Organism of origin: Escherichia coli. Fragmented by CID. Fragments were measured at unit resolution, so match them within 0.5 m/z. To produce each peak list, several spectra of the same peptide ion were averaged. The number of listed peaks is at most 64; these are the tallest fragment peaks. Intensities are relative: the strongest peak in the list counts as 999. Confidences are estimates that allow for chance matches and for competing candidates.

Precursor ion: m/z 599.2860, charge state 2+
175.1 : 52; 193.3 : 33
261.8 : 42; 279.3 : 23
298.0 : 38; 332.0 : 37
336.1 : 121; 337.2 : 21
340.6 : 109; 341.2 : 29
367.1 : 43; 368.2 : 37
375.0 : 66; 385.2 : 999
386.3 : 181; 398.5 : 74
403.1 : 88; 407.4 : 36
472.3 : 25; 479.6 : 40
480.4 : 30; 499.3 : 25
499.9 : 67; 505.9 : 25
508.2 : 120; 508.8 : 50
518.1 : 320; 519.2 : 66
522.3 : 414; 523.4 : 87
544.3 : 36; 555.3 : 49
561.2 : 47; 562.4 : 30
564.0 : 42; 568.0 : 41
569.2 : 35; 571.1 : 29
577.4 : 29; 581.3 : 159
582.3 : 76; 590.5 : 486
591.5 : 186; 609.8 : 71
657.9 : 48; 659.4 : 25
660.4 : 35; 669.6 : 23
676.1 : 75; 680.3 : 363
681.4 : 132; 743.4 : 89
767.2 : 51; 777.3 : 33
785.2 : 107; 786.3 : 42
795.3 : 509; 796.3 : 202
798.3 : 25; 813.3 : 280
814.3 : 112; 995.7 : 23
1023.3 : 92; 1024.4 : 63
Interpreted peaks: 175.1 is y1, 340.6 is y6++, 367.1 is y3-H2O, 385.2 is y3, 386.3 is y3 isotope, 403.1 is b4, 508.2 is y9++, 518.1 is b5, 519.2 is b5 isotope, 522.3 is y4, 523.4 is y4 isotope, 561.2 is a6, 571.1 is b6-H2O, 590.5 is prec-H2O++, 676.1 is b7, 680.3 is y6, 681.4 is y6 isotope, 777.3 is y7-H2O, 795.3 is y7, 796.3 is y7 isotope, 813.3 is b8, 814.3 is b8 isotope, 1023.3 is b10, 1024.4 is b10 isotope
Match: Q[Gln->pyro-Glu]AGYDASHPLR
Confidence: 99%
PTMs: cyclisation to pyroglutamate on Q1; Chemical formula: C52H76N16O17; Calculated mass: 1196.5574 Da; Matched intensity: 71%; Bond coverage: 6 of 10; Protein's organism: Escherichia coli